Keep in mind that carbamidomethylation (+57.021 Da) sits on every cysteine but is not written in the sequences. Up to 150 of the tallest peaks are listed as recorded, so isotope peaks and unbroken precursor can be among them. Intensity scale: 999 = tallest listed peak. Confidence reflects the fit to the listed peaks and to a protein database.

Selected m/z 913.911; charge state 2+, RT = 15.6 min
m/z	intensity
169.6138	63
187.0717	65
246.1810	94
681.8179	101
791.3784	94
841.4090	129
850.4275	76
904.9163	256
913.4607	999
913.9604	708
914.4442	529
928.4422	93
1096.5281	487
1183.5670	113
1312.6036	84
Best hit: QAEGEESPASGPASEQPR (90%)
PTMs: none
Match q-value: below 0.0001
Source protein: Conserved domain protein (MXAN_2531, Q1D9C3)
Position in protein: 403-420
Residues the ladder does not order: Q1-E5, P8-A9, G11-R18
Interpreted peaks:
y8 841.4090
y9 928.4422
y11 1096.5281
y12 1183.5670
y13 1312.6036
internal EG 187.0717

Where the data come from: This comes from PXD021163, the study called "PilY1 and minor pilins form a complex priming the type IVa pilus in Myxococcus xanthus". The sample originates from Myxococcus xanthus DK 1622. Sample conditions: strain: DK1622 derivative. Protein digestion was performed with trypsin. Spectra from Q Exactive.